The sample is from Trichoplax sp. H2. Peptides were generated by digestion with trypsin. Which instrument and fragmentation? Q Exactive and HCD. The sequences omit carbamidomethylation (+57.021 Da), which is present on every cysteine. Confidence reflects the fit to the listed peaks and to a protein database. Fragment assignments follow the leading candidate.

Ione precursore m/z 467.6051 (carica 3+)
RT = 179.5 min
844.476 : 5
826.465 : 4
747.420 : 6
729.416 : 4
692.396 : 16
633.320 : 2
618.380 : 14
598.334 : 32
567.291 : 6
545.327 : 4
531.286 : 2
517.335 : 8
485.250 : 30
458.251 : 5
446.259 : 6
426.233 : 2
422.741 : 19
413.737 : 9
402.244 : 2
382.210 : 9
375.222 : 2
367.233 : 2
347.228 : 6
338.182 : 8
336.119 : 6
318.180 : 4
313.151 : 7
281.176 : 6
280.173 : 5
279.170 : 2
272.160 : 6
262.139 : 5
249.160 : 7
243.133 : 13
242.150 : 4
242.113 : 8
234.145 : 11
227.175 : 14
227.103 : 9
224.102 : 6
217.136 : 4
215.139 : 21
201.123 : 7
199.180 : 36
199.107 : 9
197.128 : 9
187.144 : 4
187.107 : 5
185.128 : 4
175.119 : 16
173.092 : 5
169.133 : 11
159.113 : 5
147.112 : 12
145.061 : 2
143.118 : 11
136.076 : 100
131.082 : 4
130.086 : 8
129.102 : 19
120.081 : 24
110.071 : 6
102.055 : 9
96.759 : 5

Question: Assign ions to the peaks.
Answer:
147.112 y1+
234.145 y2+
347.228 y3+
517.335 y5+
618.380 y6+
747.420 y7+
844.476 y8+
422.741 y8++
227.175 b2+
129.102 y1-H2O+
130.086 y1-NH3+
729.416 y7-H2O+
826.465 y8-H2O+
413.737 y8-H2O++
199.180 a2+
272.160 int. TGL
102.055 immonium E

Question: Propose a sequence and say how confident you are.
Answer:
1) LIATSAPETGLLSK 99%

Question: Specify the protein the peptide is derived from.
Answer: Isochorismatase-like domain-containing protein (TRIADDRAFT_20253, B3RI67, Trichoplax adhaerens), residues 185 to 198.

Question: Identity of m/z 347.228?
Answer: The ion observed at m/z 347.228 is y3+. It represents the last 3 residues (LSK), charge 1+.